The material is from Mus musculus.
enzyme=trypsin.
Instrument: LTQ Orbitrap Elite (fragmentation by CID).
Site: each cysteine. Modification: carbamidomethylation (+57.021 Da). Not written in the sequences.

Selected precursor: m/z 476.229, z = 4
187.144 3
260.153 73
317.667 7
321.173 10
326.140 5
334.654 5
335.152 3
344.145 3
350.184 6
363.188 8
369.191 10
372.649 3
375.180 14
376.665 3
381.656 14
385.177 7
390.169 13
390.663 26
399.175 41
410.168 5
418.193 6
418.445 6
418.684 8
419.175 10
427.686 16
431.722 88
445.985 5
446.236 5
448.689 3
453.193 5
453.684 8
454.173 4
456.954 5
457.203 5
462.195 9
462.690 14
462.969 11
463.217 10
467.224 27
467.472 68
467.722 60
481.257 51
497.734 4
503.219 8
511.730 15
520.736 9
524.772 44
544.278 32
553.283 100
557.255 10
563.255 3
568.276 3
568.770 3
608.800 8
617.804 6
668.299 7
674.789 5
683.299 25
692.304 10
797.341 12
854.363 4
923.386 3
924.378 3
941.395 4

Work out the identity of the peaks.
260.15 is y4 2+, 317.67 is y5 2+ +D, 375.18 is y6 2+ +D, 431.72 is y7 2+ +I, 481.26 is y8 2+ +V, 321.17 is y8 3+, 524.77 is y9 2+ +S, 350.18 is y9 3+, 553.28 is y10 2+ +G, 369.19 is y10 3+, 617.80 is y11 2+ +E, 563.26 is y15 3+, 668.30 is b6, 334.65 is b6 2+, 797.34 is b7 +E, 399.18 is b7 2+, 854.36 is b8 +G, 427.69 is b8 2+, 941.40 is b9 +S, 520.74 is b10 2+ +V, 692.30 is b13 2+ +IDD, 544.28 is y10-H2O 2+, 608.80 is y11-H2O 2+, 326.14 is b6-NH3 2+, 390.17 is b7-H2O 2+, 390.66 is b7-NH3 2+, 418.68 is b8-H2O 2+, 419.18 is b8-NH3 2+, 923.39 is b9-H2O, 462.20 is b9-H2O 2+, 462.69 is b9-NH3 2+, 511.73 is b10-H2O 2+, 568.28 is b11-H2O 2+, 568.77 is b11-NH3 2+, 683.30 is b13-H2O 2+, 187.14 is a2, 344.15 is internal-IDD

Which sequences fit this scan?
TLHSDNEGSVIDDSRTR (prob. 0.99)

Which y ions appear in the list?
y4, y5, y6, y7, y8, y9, y10, y11 and y15.

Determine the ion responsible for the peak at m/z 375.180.
Assignment for m/z 375.180: y6 2+, i.e. the last 6 residues (DDSRTR), charge 2+.

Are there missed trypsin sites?
The peptide has 1, after R15.

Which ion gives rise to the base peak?
The peak at m/z 553.283 comes from y10 2+, that is, the last 10 residues (GSVIDDSRTR), charge 2+.